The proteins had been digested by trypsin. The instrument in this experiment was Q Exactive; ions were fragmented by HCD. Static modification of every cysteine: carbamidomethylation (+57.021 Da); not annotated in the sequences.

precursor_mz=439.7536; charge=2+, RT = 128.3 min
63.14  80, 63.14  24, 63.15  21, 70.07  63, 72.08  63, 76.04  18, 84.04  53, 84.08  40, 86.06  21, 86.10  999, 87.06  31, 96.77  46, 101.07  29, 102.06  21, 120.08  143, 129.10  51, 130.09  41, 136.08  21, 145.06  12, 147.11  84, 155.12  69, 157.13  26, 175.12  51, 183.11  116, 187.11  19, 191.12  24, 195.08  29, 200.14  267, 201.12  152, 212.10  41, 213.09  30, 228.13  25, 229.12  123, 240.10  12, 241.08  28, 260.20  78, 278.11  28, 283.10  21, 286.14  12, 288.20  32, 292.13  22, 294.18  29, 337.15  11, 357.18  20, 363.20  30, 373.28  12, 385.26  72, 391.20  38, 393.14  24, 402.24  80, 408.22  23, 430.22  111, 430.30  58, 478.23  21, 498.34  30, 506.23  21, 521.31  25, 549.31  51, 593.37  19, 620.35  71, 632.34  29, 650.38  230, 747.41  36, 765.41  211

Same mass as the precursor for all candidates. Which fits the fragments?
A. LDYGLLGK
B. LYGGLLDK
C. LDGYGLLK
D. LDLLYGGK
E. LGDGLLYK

LDGYGLLK, choice C.

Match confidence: 99%
Fragment assignments:
84.08: Imm-K-NH3
86.10: Imm-L/I
129.10: y1-H2O+
130.09: y1-NH3+
136.08: Imm-Y
147.11: y1+
201.12: a2+
229.12: b2+
260.20: y2+
278.11: internal-GYG
286.14: b3+
373.28: y3+
391.20: internal-GYGL
393.14: internal-DGYG
430.30: y4+
478.23: a5+
506.23: b5+
593.37: y5+
650.38: y6+
747.41: y7-H2O+
765.41: y7+